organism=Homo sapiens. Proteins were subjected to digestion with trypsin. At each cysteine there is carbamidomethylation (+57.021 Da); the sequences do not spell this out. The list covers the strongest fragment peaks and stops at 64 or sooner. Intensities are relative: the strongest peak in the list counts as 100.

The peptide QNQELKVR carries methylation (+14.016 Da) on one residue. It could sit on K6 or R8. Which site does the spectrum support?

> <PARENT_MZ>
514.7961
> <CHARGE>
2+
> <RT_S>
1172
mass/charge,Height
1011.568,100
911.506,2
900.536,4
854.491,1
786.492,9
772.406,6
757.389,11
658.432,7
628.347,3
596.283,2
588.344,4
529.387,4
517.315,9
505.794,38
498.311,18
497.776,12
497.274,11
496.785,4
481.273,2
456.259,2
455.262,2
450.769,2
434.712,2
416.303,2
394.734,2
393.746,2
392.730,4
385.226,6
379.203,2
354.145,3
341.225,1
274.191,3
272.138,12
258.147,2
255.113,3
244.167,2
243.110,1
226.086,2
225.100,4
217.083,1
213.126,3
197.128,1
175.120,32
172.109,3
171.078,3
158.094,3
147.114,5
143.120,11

Modified at K6: QNQELK[+14.0157]VR. The modification must be on K6, not on R8, to fit y1 at 175.120, y2 at 274.191 and b7 at 854.491.

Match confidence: 0.90
Peak annotations: [(505.79, "parent-H2O++"), (175.12, "y1"), (786.49, "y6"), (658.43, "y5"), (529.39, "y4"), (900.54, "y7"), (225.10, "b2-H2O"), (158.09, "y1-NH3"), (354.15, "b3-NH3"), (274.19, "y2"), (226.09, "b2-NH3"), (450.77, "y7++"), (596.28, "b5-NH3"), (393.75, "y6++"), (416.30, "y3"), (854.49, "b7"), (243.11, "b2")]